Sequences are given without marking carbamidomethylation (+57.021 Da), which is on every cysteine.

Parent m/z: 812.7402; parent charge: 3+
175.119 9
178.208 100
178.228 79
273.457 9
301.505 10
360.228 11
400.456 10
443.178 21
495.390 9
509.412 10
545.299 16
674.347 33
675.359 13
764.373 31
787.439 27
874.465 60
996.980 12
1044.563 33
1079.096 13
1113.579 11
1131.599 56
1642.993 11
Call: NMK(gg)YIPTEDVSGLSLEEQLR
Probability correct: 0.90
Modifications: a diglycine remnant of ubiquitin on K3 | Chemical formula: C104H170N28O37S | Monoisotopic mass: 2435.2002 Da | Backbone bonds with an ion: 8 of 19 | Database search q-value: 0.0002 | Order taken from the database: N1-I5, P6-V10, G12-L13, E17-L19
Peak annotations:
y1	175.119
PTED internal	443.178
y4	545.299
y5	674.347
b5	764.373
y6	787.439
y7	874.465
y9	1044.563
y10-H2O	1113.579
y10	1131.599

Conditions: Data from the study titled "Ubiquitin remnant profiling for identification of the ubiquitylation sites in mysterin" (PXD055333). The specimen is from Homo sapiens. Experimental condition: strain: HEK293T; material: cells; genotype: mysterin wild type overexpression; extract: K-ε-GG ubiquitin remnant peptide enrichment. Cleavage enzyme: trypsin. For these measurements the instrument was Orbitrap Fusion Lumos and fragmentation was done by HCD.